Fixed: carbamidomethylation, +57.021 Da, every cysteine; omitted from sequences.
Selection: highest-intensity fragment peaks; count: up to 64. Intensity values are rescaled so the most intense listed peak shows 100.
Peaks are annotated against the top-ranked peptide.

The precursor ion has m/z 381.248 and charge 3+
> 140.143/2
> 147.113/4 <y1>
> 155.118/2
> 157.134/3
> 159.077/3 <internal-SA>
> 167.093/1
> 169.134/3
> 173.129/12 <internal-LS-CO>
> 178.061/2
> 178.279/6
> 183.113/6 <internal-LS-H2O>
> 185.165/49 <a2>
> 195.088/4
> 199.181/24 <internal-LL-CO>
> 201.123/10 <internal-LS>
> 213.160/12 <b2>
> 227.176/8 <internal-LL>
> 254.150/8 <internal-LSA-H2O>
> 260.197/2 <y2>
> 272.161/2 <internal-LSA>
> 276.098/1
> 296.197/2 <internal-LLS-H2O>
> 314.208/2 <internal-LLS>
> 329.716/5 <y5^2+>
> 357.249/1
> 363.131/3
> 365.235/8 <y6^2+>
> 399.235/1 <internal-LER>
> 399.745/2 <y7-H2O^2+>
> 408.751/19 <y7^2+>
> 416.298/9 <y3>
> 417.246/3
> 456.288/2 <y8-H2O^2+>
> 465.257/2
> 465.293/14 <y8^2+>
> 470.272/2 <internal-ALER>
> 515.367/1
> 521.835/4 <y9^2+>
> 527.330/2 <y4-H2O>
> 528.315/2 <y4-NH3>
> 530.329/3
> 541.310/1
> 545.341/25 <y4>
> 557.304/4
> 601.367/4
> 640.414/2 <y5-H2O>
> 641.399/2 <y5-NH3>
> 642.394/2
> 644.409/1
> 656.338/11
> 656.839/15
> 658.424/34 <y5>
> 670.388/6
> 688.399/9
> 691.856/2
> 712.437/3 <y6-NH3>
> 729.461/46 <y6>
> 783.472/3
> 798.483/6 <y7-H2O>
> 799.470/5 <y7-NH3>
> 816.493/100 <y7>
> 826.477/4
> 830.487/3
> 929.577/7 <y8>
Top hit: VLLSALERLK
How sure: near certain
Not ruled out: n/a
Modified residues: none | Formula: C52H96N14O14 | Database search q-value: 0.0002 | Protein match: C-1-tetrahydrofolate synthase, cytoplasmic (MTHFD1, P11586) | Protein positions: 355-364 | Taxon: Homo sapiens | Measured neutral mass: 1140.722 Da | Order not shown by the fragments: none

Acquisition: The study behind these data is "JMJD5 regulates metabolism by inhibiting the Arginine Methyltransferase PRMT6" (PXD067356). The study covers Homo sapiens and Mus musculus. Sample conditions: genotype: JMJD5 catalytically dead mutant. The digesting enzyme was trypsin. Spectra were acquired by HCD fragmentation; the instrument was Orbitrap Fusion Lumos.